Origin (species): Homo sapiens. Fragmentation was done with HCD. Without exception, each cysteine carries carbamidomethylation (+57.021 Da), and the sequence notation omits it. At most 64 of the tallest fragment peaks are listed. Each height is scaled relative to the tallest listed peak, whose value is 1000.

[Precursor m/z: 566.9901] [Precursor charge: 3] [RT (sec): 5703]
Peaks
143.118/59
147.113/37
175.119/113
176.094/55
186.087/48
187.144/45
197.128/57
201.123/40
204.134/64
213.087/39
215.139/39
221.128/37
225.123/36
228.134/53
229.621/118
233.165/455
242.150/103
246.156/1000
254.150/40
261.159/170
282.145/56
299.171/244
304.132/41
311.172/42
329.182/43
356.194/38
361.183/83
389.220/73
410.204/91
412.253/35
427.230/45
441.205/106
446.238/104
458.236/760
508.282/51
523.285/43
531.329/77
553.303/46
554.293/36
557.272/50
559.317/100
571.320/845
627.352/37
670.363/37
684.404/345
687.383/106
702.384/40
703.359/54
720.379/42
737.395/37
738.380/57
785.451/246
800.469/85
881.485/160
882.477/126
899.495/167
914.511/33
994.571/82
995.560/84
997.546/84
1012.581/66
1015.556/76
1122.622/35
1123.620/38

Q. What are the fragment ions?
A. y1 (175.119), int(QG) (186.087), int(TI-CO) (187.144), int(TI-H2O) (197.128), int(PD) (213.087), int(TI) (215.139), int(LN) (228.134), y4++ (229.621), a2 (233.165), int(LQ) (242.150), y2 (246.156), b2 (261.159), int(LQG) (299.171), int(LNT-H2O) (311.172), int(LNT) (329.182), int(QLN) (356.194), y3 (361.183), b3 (389.220), int(LQGI) (412.253), int(QGIQ) (427.230), y4-NH3 (441.205), b4 (446.238), y4 (458.236), y5-NH3 (554.293), y5 (571.320), y6 (684.404), b6 (687.383), y7 (785.451), b7 (800.469), y8-H2O (881.485), y8 (899.495), b8 (914.511), y9-H2O (994.571), y9-NH3 (995.560), b9-H2O (997.546), y9 (1012.581), b9 (1015.556), y10-H2O (1122.622), y10-NH3 (1123.620)

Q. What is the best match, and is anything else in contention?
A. FLQGIQLNTILPDAR
P(correct): 0.99

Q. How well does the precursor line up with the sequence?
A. The calculated m/z equals 566.9894; accordingly, the error equals +1.2 ppm.

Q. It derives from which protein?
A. Lysosome-associated membrane glycoprotein 1 (LAMP1, P11279), residues 300 to 314.

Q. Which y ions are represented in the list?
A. y1, y2, y3, y4, y5, y6, y7, y8 and y9.

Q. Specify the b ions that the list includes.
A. b2, b3, b4, b6, b7, b8 and b9.